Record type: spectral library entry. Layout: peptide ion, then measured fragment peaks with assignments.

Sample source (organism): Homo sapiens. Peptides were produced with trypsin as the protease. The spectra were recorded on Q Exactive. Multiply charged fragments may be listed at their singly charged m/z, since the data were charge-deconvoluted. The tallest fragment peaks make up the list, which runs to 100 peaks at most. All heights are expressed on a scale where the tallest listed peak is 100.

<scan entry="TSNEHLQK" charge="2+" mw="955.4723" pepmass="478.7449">
<masses>141.931 143.081 147.113 157.060 161.092 182.849 189.086 200.139 211.839 211.902 223.063 228.133 239.149 240.132 257.159 258.143 267.144 275.171 295.141 331.121 365.187 381.151 388.256 397.219 419.217 447.726 468.183 469.740 470.232 494.236 525.315 541.236 569.232 581.272 622.293 636.345 644.335 654.349 682.315 729.368 751.380 768.400 772.381 793.367 810.375 818.792 820.396 838.415 855.431 866.404 867.756 956.476 992.025</masses>
<heights>3 6 30 3 53 3 29 19 3 3 4 4 3 6 8 15 5 15 7 4 7 14 17 5 5 5 6 18 8 8 23 5 16 7 5 5 52 18 15 29 5 100 8 5 12 5 5 7 80 8 5 97 5</heights>
<label>"" "" "y1" "" "a2" "" "b2" "" "" "" "" "" "" "" "y2-H2O" "y2-NH3" "" "y2" "" "" "" "NEH internal" "y3" "" "y7-H2O²⁺" "" "SNEH internal" "p-H2O²⁺" "p-NH3²⁺" "NEHL internal" "y4" "a5" "b5" "" "" "y5-H2O" "" "" "b6" "" "y6-NH3" "y6" "" "" "b7" "" "" "" "y7" "" "" "p" ""</label>
</scan>
Assignment confidence: firm

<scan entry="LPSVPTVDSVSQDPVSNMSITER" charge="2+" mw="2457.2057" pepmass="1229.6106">
<masses>167.081 175.119 181.096 183.148 185.091 211.143 266.150 280.164 284.159 298.175 304.161 351.239 369.247 379.233 397.242 405.208 411.262 413.203 599.300 605.327 633.293 694.405 736.359 809.439 814.411 850.416 890.440 929.416 937.437 977.532 1133.557 1219.337 1220.619 1248.596 1325.640 1340.601 1376.632 1463.680 1486.800 1541.638 1555.723 1562.735 1649.789 1651.811 1764.787 1766.832 1863.856 2061.968 2061.989 2064.991 2345.128 2441.190 2458.204</masses>
<heights>1 2 1 2 2 2 5 10 4 9 1 2 10 8 8 6 1 6 3 4 2 1 2 2 1 2 1 4 6 1 46 1 2 9 7 1 6 24 1 1 1 4 9 2 20 2 3 29 24 2 8 12 100</heights>
<label>"PS-H2O internal" "y1" "" "a2" "PS internal" "b2" "PSV-H2O internal" "b3-H2O" "PSV internal" "b3" "y2" "" "a4" "b4-H2O" "b4" "y3" "" "PTVD internal" "PTVDSV internal" "y5" "" "b7" "y6" "b8" "" "y7" "" "" "y8" "b10-H2O" "y10" "" "p-H2O²⁺" "y11" "b13" "" "y12" "y13" "" "" "" "y14" "y15" "" "y16" "" "y17" "y19" "" "" "y22" "" "p"</label>
</scan>
Assignment confidence: firm

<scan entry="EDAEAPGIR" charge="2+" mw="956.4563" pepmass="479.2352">
<masses>141.873 147.112 159.075 175.119 181.059 197.128 199.070 200.103 201.086 211.106 211.976 215.139 217.084 219.112 219.349 227.065 228.134 245.075 260.196 268.824 272.125 274.188 298.102 345.223 355.069 356.626 386.181 392.143 396.584 397.793 415.805 442.276 458.236 509.320 513.314 588.387 642.359 673.326 690.986 713.394 728.391</masses>
<heights>4 20 7 6 6 5 5 4 20 5 6 8 5 7 4 7 7 8 20 4 8 7 7 5 8 5 5 6 6 24 11 100 7 5 67 6 19 10 6 34 64</heights>
<label>"" "" "" "y1" "" "" "" "" "AE internal" "" "" "" "a2" "" "" "b2-H2O" "" "b2" "" "" "AEA internal" "" "b3-H2O" "y3" "" "" "" "" "" "" "" "y4" "" "" "y5" "" "y6" "" "" "y7" ""</label>
</scan>
Assignment confidence: firm